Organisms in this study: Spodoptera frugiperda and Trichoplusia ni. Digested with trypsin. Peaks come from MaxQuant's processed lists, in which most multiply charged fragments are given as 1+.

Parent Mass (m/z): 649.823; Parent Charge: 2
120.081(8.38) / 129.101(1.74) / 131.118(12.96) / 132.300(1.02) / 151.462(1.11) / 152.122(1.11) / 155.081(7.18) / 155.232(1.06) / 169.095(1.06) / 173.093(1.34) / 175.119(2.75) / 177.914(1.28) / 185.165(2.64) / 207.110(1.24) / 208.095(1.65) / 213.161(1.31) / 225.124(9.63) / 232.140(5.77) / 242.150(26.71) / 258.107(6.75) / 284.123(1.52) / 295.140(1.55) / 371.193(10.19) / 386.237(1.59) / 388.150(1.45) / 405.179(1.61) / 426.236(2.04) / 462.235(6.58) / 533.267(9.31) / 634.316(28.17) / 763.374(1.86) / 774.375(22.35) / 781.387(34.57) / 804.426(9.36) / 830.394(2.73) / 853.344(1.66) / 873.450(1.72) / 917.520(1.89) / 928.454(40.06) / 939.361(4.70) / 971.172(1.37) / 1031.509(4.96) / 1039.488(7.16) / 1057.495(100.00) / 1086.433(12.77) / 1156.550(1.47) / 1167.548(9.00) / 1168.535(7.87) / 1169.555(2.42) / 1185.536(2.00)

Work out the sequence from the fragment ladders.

For precursor m/z 649.823 and charge 2+: neutral mass 1297.631 Da.

y ions, from the C-terminus, starting at water plus a proton (19.018):
y1 175.119: +156.101 = R
y2 232.140: +57.021 = G
y4 462.235: +230.095 = maybe E + T, or M + V; order not shown
y5 533.267: +71.032 = A
y6 634.316: +101.049 = T
y7 781.387: +147.071 = F
y8 928.454: +147.067 = F
y9 1057.495: +129.041 = E
Gap from the last y ion to MH+: 241.14 = maybe L/I + Q; order not shown

Start at 1.007 (a proton) and follow the b series from the N-terminus:
b2 242.150: +241.143 = maybe L/I + Q; order not shown
b3 371.193: +129.043 = E

Together the steps give <gap 241.143>EFFTA<gap 230.095>GR, with each open stretch written as its mass.

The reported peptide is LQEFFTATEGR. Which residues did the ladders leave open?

LQ weighs 241.143, for the gap of 241.143.
TE weighs 230.090, for the gap of 230.095.
Whole peptide: calculated 1297.630 Da, measured 1297.631.

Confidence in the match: secure, 99%
Annotation: immonium F = 120.081, int. TA-H2O = 155.081, int. TA = 173.093, y1 = 175.119, b2-NH3 = 225.124, y2 = 232.140, b2 = 242.150, int. QE = 258.107, b3 = 371.193, int. QEF = 405.179, y4 = 462.235, y5 = 533.267, y6 = 634.316, y7-H2O = 763.374, y7 = 781.387, y8 = 928.454, y9-H2O = 1039.488, y9 = 1057.495, y10-H2O = 1167.548, y10-NH3 = 1168.535